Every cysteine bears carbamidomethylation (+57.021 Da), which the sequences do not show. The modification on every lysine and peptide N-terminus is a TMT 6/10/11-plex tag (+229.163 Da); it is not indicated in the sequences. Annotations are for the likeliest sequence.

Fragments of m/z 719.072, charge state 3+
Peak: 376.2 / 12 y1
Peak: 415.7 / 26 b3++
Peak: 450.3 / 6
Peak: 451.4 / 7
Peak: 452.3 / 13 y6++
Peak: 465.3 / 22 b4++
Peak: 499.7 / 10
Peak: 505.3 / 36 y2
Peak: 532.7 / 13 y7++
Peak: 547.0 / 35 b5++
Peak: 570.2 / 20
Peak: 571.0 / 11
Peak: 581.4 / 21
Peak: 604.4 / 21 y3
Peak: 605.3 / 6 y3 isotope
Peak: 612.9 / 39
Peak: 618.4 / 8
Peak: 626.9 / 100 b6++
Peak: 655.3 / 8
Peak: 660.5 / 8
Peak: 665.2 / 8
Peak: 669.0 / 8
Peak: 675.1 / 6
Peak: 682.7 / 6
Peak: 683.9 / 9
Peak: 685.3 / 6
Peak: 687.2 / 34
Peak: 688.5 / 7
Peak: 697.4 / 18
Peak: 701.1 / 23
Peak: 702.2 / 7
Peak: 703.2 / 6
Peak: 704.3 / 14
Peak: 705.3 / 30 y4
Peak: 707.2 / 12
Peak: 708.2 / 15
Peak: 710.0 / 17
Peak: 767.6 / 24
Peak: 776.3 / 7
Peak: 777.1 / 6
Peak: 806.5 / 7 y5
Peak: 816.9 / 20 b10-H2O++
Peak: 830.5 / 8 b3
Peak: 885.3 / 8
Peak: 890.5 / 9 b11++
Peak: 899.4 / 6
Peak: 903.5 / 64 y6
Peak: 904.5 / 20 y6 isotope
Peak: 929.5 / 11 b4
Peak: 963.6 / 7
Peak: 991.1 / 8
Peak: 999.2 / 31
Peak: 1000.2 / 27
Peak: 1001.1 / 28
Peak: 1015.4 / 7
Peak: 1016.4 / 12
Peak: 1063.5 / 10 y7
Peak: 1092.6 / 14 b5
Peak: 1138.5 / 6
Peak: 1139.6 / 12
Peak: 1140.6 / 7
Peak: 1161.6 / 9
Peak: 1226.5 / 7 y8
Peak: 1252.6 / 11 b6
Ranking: {"KNEVYCPTTVEK": 0.99}
Modified residues: only the fixed ones
Elemental formula: C87[13C]12H162N19[15N]3O28S
Calculated mass: 2154.1963 Da
Explained intensity: 48%
Cleavages seen: 9 of 11
Protein match: Isoform 3 of Titin (Ttn, A2ASS6-3)
Position in protein: 4277-4288
Neutral mass: 2154.194 Da
Residues whose order the peaks leave open: K1-E3

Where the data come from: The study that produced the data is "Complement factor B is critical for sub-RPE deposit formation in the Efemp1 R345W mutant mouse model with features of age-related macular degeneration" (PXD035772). Sample species: Mus musculus. Proteolysis was carried out with trypsin. Fragmentation by CID; spectra measured on Orbitrap Fusion Lumos. Fragment masses are of low resolution, good to about 0.5 m/z.